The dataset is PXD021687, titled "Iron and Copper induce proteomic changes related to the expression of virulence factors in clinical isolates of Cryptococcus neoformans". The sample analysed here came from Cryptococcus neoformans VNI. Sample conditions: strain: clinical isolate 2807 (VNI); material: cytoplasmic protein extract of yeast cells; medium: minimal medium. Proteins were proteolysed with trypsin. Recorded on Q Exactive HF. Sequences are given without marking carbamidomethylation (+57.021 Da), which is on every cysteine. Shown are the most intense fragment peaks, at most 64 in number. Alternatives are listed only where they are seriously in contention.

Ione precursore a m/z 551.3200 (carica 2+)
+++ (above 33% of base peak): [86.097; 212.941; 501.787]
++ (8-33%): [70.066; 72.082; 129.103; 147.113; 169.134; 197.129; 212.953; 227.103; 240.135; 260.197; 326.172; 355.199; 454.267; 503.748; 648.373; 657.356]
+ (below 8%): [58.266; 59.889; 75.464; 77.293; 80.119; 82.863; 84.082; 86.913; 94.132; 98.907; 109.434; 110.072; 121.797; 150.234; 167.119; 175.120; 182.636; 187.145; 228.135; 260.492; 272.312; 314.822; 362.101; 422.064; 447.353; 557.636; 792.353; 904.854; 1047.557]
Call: VPEKPGSFLK [confident]
Modifications: none; Monoisotopic mass: 1100.6230 Da; Precursor error: +2.2 ppm; Share of listed intensity explained: 45%; Cleavages seen: 6 of 9; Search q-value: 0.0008; Protein match: Threonine dehydratase (CNAG_07529, J9VIL5); Protein positions: 336-345; Observed mass: 1100.625 Da
Ions assigned:
imm. P	70.066
imm. V	72.082
imm. K-NH3	84.082
imm. L/I	86.097
y1-H2O	129.103
y1	147.113
a2	169.134
b2	197.129
y2	260.197
b3	326.172
int(PEK)	355.199
b4	454.267
y9^2+	501.787
y6	648.373